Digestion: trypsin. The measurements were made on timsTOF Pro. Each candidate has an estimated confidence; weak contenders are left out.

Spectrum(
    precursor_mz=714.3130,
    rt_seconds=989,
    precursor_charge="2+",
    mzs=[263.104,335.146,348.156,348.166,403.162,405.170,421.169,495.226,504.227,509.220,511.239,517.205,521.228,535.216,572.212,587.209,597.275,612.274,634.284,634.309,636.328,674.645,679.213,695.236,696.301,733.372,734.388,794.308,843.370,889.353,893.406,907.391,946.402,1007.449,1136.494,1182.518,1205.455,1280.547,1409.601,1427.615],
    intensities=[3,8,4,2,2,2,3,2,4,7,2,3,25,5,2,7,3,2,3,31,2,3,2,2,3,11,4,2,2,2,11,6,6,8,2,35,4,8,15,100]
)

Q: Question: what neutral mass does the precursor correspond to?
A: Neutral mass = 2 × (m/z − 1.00728) = 1426.611 Da.

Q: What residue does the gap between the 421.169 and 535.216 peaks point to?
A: A gap of 114.047 fits asparagine (N), residue mass 114.043.

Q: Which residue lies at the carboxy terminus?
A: It is arginine (R).

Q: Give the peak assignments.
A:
335.146 y2
403.162 b4-H2O
421.169 b4
504.227 y7^2
517.205 b5-H2O
521.228 y3
535.216 b5
612.274 y9^2
634.309 y4
695.236 b6
733.372 y5
794.308 b7
893.406 y6
907.391 b8
1007.449 y7
1136.494 y8
1280.547 y10
1427.615 precursor

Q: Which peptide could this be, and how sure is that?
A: FGSENC(+57.02)VLWC(+57.02)R (confidence 99%)

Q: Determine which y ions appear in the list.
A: y2, y3, y4, y5, y6, y7, y8, y9 and y10.

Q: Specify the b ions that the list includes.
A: b4, b5, b6, b7 and b8.